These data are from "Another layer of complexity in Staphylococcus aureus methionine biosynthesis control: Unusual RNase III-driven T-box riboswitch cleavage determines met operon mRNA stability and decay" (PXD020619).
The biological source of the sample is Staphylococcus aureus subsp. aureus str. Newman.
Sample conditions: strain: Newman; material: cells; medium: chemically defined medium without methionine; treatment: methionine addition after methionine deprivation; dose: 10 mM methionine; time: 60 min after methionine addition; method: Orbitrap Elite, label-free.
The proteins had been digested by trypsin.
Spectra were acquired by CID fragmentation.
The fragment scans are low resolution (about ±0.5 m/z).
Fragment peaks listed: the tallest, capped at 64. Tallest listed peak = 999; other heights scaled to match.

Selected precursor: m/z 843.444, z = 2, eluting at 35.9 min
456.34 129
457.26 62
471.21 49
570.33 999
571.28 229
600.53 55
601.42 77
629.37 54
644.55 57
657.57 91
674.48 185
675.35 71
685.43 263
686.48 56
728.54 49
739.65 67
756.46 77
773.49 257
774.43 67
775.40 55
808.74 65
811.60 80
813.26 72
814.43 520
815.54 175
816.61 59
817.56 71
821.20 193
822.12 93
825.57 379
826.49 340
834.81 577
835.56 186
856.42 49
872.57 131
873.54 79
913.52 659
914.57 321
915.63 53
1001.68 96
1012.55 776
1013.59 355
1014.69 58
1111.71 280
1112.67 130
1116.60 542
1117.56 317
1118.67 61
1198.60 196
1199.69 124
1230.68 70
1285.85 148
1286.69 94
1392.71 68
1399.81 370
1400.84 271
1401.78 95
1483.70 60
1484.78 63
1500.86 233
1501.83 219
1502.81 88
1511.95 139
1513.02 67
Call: (cam)-KTNSSVVVEDNPAIR (60%); or K(cam)TNSSVVVEDNPAIR (25%)
These differ only in where the modification sits.
Protein: Large ribosomal subunit protein uL30 (rpmD, A6QJ74)
Residues: 30-44
Identified fragments under the best match: 456.34 y4, 471.21 b4-NH3, 570.33 y5, 571.28 y5 13C, 674.48 b6, 675.35 b6 13C, 685.43 y6, 686.48 y6 13C, 756.46 b7-NH3, 773.49 b7, 774.43 b7 13C, 814.43 y7, 815.54 y7 13C, 834.81 p-H2O++, 872.57 b8, 873.54 b8 13C, 913.52 y8, 914.57 y8 13C, 1001.68 b9, 1012.55 y9, 1013.59 y9 13C, 1111.71 y10, 1112.67 y10 13C, 1116.60 b10, 1117.56 b10 13C, 1198.60 y11, 1199.69 y11 13C, 1230.68 b11, 1285.85 y12, 1286.69 y12 13C, 1399.81 y13, 1400.84 y13 13C, 1500.86 y14, 1501.83 y14 13C, 1511.95 b14, 1513.02 b14 13C